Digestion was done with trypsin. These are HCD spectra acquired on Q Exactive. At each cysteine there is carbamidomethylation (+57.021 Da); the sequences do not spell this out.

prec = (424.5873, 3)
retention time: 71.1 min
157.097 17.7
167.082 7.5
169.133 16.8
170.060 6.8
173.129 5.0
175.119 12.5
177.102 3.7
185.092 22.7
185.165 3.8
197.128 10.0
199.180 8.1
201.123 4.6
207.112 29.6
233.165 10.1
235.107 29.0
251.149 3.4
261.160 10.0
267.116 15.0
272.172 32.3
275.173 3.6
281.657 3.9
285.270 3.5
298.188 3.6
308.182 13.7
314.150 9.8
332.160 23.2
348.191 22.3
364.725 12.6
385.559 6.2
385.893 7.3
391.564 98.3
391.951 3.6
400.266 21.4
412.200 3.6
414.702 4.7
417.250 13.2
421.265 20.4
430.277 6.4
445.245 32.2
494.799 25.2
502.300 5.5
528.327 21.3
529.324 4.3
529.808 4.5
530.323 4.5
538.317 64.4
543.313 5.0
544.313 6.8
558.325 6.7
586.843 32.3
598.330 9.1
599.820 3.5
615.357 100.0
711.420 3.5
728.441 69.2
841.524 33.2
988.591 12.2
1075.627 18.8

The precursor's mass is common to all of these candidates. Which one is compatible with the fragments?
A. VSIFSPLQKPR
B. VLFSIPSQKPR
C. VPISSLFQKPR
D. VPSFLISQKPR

It is D, VPSFLISQKPR. The number of matched b and y ions is 5 for A, 7 for B, 8 for C and 17 for D.

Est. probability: 0.99
Peaks accounted for: int(PS-CO) (157.097) | int(PS-H2O) (167.082) | a2 (169.133) | int(IS-CO) (173.129) | y1 (175.119) | int(PS) (185.092) | b2 (197.128) | int(IS) (201.123) | int(SF-CO) (207.112) | int(FL-CO) (233.165) | int(SF) (235.107) | int(FL) (261.160) | y2 (272.172) | y5²⁺ (308.182) | int(PSF-H2O) (314.150) | int(PSF) (332.160) | int(SFL) (348.191) | y6²⁺ (364.725) | y10³⁺ (391.564) | y3 (400.266) | y7²⁺ (421.265) | int(PSFL) (445.245) | y8²⁺ (494.799) | y4 (528.327) | y9-NH3²⁺ (529.808) | y9²⁺ (538.317) | b5 (544.313) | int(PSFLI) (558.325) | y10²⁺ (586.843) | y5-NH3 (598.330) | y5 (615.357) | y6-NH3 (711.420) | y6 (728.441) | y7 (841.524) | y8 (988.591) | y9 (1075.627)